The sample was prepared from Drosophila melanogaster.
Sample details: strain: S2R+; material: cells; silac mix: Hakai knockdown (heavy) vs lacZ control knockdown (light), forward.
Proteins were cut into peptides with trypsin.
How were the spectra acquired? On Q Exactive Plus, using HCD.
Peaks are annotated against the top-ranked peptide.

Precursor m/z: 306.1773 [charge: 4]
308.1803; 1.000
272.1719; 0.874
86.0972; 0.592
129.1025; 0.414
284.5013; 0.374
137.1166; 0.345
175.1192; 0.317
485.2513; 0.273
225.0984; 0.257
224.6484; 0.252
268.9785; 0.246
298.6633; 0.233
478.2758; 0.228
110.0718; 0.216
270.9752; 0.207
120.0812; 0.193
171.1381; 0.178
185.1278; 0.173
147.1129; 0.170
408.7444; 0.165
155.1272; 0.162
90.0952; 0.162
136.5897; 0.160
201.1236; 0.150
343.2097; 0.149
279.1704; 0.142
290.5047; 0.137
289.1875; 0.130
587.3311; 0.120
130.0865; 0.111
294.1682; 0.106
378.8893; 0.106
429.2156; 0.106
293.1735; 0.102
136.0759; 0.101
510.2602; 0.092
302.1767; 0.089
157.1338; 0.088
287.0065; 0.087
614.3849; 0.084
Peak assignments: y1 +R at 175.12; y2 +P at 272.17; y2^2+ at 136.59; y3 +A at 343.21; y5 +PF at 587.33; y5^2+ at 294.17; y8^3+ +PGK at 290.50; y10^3+ +HK at 378.89; b2 +SH at 225.10; Imm-H at 110.07; Imm-F at 120.08
Peptide candidates: {"SHKPGKPFAPR": "near certain, 99%"}
Modified residues: none
Elemental formula: C56H88N18O13
Calculated mass: 1220.6778 Da
Share of listed intensity explained: 29%
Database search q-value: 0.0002
Residues the ladder does not order: P4-K6, P7-F8